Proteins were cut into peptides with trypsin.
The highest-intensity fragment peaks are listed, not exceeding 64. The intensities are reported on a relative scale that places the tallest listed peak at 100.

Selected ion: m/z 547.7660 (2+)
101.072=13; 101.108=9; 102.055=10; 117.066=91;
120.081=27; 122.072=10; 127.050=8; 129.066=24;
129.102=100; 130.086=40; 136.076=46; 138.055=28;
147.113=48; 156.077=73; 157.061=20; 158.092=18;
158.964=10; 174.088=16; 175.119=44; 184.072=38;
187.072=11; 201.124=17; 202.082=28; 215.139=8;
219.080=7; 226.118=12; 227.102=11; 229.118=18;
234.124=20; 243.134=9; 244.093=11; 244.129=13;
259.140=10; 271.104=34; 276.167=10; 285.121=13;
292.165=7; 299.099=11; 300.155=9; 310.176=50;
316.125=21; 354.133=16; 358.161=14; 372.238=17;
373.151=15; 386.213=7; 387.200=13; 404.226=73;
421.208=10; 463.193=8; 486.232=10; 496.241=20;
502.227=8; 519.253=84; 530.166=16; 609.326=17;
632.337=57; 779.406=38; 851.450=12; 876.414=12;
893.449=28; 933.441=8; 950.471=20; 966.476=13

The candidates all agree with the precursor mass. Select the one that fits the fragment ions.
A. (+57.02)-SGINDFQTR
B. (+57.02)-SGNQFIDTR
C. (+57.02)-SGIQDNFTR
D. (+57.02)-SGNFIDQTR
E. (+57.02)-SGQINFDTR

Answer: D
The counts of b and y ions that match are 6 for A, 7 for B, 5 for C, 11 for D and 5 for E.

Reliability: 90%
Peak annotations:
101.072  immonium Q
117.066  a1
120.081  immonium F
158.092  y1-NH3
174.088  a2
175.119  y1
184.072  b2-H2O
201.124  internal-ID-CO
202.082  b2
229.118  internal-ID
244.093  internal-DQ
259.140  y2-NH3
276.167  y2
299.099  b3-NH3
316.125  b3
386.213  y3-H2O
387.200  y3-NH3
404.226  y3
463.193  b4
502.227  y4-NH3
519.253  y4
632.337  y5
779.406  y6
876.414  y7-NH3
893.449  y7
933.441  y8-NH3
950.471  y8